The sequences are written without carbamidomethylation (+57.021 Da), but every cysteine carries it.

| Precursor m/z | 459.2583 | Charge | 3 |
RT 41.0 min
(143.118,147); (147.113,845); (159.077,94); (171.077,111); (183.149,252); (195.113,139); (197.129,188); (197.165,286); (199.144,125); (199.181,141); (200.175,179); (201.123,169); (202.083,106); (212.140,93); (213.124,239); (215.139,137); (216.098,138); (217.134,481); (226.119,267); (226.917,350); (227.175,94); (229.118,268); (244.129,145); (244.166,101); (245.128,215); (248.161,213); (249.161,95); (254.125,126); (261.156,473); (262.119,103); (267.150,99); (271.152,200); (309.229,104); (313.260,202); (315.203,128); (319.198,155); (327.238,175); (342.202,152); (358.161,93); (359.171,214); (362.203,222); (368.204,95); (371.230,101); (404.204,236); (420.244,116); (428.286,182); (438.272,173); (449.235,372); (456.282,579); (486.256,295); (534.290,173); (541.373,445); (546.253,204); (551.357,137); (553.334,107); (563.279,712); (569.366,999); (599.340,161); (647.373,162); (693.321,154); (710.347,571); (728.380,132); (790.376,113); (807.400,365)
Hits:
1. KVVEIPFNSTNK (confidence 99%)
Modified residues: none
Molecular formula: C62H102N16O19
Theoretical neutral mass: 1374.7507 Da
Error: +1.7 ppm
Intensity explained: 64%
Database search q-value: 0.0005
Protein match: Sodium/potassium-transporting ATPase subunit alpha (A4LAB2)
Protein positions: 481-492
Neutral mass: 1374.753 Da
Order not shown by the fragments: K1-V3
Peak labels: y1 (147.11) | internal-VV (199.14) | a2 (200.18) | internal-VE-CO (201.12) | internal-NS (202.08) | internal-TN (216.10) | internal-PF-CO (217.13) | internal-VE (229.12) | y2-NH3 (244.13) | internal-PF (245.13) | y2 (261.16) | internal-FN (262.12) | b3-H2O (309.23) | b3 (327.24) | internal-VEI (342.20) | internal-PFN (359.17) | y3 (362.20) | y7²⁺ (404.20) | a4 (428.29) | b4-H2O (438.27) | y4 (449.24) | b4 (456.28) | a5 (541.37) | y5-NH3 (546.25) | b5-H2O (551.36) | y5 (563.28) | b5 (569.37) | y6-NH3 (693.32) | y6 (710.35) | y7-NH3 (790.38) | y7 (807.40)

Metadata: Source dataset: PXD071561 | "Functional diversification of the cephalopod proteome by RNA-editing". Organism of origin: Doryteuthis pealeii. Protein digestion was performed with trypsin. Fragmentation: HCD; instrument: Orbitrap Exploris 480.